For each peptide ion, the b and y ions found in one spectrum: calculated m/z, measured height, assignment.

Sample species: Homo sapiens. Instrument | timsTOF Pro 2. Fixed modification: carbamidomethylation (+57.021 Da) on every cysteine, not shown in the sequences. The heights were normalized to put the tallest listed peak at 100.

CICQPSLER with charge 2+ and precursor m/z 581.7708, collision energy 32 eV
274.122/14 b2
304.162/17 y2
417.246/5 y3
434.153/6 b3
504.278/6 y4
601.330/100 y5
729.389/34 y6
746.296/5 b6
889.420/22 y7
1002.504/10 y8

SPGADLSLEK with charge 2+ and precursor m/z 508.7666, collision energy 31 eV
242.114/100 b3
276.155/54 y2
389.239/59 y3
428.178/26 b5
476.271/24 y4
541.262/12 b6
589.356/51 y5
628.294/66 b7
704.383/55 y6
775.420/42 y7
832.441/77 y8
929.494/33 y9

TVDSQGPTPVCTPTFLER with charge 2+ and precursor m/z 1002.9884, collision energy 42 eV
417.246/47 y3
531.241/47 b5
564.314/47 y4
588.262/62 b6
762.414/51 y6
786.363/100 b8
863.462/65 y7
982.484/82 b10
1023.493/47 y8
1122.561/82 y9
1219.614/22 y10
1320.662/78 y11
1417.714/73 y12
1474.736/56 y13

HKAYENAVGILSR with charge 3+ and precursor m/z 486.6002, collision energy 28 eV
266.161/34 b2
372.177/48 b6++
375.235/74 y3
407.696/57 b7++
488.319/45 y4
500.262/16 b4
545.341/100 y5
629.304/45 b5
644.409/56 y6
715.446/87 y7
743.347/61 b6
814.384/44 b7
829.489/15 y8

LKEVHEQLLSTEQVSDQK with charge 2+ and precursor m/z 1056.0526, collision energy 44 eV
390.198/100 y3
470.297/35 b4
477.230/74 y4
576.299/17 y5
607.356/17 b5
704.357/20 y6
833.400/34 y7
977.541/15 b8
1021.480/31 y9
1090.625/31 b9
1247.648/22 y11
1375.706/15 y12
1504.749/37 y13